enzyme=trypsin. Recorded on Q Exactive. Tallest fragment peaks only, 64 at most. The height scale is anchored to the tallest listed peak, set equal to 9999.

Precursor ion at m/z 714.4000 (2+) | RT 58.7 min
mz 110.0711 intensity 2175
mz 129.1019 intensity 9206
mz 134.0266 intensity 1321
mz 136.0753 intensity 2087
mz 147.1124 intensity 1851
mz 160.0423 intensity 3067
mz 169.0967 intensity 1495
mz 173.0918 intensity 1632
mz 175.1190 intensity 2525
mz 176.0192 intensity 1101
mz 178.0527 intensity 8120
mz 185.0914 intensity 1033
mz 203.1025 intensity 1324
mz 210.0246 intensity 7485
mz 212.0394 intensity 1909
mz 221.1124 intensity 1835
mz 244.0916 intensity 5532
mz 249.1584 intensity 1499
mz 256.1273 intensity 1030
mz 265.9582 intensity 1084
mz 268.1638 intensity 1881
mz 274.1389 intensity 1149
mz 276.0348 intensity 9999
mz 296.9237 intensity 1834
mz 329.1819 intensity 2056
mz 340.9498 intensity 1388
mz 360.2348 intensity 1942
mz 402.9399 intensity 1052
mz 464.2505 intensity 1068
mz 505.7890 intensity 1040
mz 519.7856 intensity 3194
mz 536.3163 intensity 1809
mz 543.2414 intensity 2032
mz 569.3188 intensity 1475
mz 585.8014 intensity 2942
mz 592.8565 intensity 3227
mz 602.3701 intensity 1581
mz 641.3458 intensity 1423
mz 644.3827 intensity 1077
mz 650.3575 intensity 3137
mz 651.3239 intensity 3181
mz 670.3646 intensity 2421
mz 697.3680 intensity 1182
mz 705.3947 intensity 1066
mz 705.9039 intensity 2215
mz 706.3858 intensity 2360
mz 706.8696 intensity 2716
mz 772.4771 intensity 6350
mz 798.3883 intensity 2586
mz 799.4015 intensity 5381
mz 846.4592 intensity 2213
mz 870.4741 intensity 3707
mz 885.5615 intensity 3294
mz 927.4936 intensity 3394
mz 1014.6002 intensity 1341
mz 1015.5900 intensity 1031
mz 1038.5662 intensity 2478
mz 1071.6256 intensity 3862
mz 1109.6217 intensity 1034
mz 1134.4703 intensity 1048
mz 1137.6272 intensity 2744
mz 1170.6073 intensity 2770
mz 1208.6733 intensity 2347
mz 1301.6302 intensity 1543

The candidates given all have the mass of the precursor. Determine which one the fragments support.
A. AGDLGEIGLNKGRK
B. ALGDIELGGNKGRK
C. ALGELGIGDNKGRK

Candidate A, AGDLGEIGLNKGRK. Matched b and y ions: 12 for A, 6 for B and 4 for C.

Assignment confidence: 99%
Marked peaks: y1-H2O+ 129.1019 | y1+ 147.1124 | b3+ 244.0916 | y3+ 360.2348 | y10++ 536.3163 | b6+ 543.2414 | y11++ 592.8565 | y5+ 602.3701 | b13++ 641.3458 | y13-NH3++ 670.3646 | precursor-H2O++ 705.3947 | y7+ 772.4771 | y8+ 885.5615 | y9+ 1014.6002 | y10+ 1071.6256